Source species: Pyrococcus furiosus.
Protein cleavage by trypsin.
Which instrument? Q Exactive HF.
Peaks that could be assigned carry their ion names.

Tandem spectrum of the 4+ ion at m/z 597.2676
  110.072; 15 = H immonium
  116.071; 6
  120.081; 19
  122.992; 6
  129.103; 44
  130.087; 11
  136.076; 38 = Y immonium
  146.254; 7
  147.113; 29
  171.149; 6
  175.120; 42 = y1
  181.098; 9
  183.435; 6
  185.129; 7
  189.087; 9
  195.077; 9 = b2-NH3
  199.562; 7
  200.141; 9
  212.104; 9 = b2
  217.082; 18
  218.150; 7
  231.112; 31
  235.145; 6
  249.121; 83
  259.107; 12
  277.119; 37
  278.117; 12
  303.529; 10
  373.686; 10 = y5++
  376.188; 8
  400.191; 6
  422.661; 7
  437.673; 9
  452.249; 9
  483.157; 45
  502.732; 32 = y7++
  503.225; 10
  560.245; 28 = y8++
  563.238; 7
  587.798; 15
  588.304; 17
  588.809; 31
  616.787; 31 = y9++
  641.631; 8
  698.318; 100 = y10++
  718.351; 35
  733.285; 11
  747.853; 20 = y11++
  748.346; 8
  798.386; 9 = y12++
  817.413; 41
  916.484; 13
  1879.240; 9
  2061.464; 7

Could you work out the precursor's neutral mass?
Neutral mass = 4 × (m/z − 1.00728) = 2385.041 Da.

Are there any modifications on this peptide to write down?
Yes, the peptide has oxidation on M6 and oxidation on M7.

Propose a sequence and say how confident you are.
- NPSTPM[+15.9949]M[+15.9949]TVYLDEEHRYDR [99%]
Likely also present: EFVVEHSFAK/2 at m/z 596.81, with y1 147.113, y2 218.150, b2 277.119, b3 376.188, y4 452.249, y6 718.351, y8 916.484